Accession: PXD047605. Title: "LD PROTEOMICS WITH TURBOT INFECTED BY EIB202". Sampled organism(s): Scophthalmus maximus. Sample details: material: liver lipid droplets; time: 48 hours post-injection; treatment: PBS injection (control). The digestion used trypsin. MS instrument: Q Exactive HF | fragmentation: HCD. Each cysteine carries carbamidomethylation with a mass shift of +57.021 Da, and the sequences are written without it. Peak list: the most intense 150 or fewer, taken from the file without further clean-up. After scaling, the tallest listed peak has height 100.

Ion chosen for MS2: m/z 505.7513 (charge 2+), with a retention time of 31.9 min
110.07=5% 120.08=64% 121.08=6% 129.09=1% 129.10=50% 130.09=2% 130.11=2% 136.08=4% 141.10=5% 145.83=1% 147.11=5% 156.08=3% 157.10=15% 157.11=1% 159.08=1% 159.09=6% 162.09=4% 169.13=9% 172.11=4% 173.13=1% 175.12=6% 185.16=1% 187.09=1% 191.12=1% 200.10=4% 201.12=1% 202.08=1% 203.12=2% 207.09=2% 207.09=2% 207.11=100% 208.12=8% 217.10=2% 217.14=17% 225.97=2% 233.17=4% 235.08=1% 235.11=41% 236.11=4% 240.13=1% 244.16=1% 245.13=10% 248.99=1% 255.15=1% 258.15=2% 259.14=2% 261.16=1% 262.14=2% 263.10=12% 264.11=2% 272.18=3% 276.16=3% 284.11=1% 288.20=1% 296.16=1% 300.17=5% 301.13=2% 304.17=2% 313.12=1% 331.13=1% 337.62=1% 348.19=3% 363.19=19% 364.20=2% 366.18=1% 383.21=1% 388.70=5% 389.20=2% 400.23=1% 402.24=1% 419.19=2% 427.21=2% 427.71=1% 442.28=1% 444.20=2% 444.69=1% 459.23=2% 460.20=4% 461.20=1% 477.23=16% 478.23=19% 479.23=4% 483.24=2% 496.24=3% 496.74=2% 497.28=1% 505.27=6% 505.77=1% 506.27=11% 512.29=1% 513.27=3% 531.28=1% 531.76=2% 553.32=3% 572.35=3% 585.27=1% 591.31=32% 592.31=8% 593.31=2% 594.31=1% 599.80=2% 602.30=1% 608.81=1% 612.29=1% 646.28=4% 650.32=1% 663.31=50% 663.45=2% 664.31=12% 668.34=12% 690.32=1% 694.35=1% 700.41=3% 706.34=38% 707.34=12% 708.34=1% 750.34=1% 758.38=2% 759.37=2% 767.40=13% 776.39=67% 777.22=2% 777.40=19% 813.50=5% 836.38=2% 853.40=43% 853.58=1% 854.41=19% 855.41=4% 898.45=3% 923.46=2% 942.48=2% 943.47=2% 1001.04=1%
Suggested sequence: SFLWNSEK 99%
PTMs: none | Formula: C47H67N11O14 | Calculated monoisotopic mass: 1009.4869 Da | Intensity explained: 52% | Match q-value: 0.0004 | Species: Scophthalmus maximus
What each peak is:
147.11: y1
477.23: y4
663.31: y5
776.39: y6
388.70: y6^2+
923.46: y7
235.11: b2
348.19: b3
129.10: y1-18
130.09: y1-17
258.15: y2-18
460.20: y4-17
646.28: y5-17
758.38: y6-18
759.37: y6-17
217.10: b2-18
207.11: a2
202.08: int(NS)
233.17: int(FL-28)
261.16: int(FL)
272.18: int(LW-28)
300.17: int(LW)
301.13: int(WN)
313.12: int(NSE-18)
331.13: int(NSE)
120.08: imm F
159.09: imm W
121.08: imm F 13C
130.11: y1-18 13C
208.12: a2 13C
236.11: b2 13C
389.20: y6^2+ 13C
664.31: y5 13C
777.40: y6 13C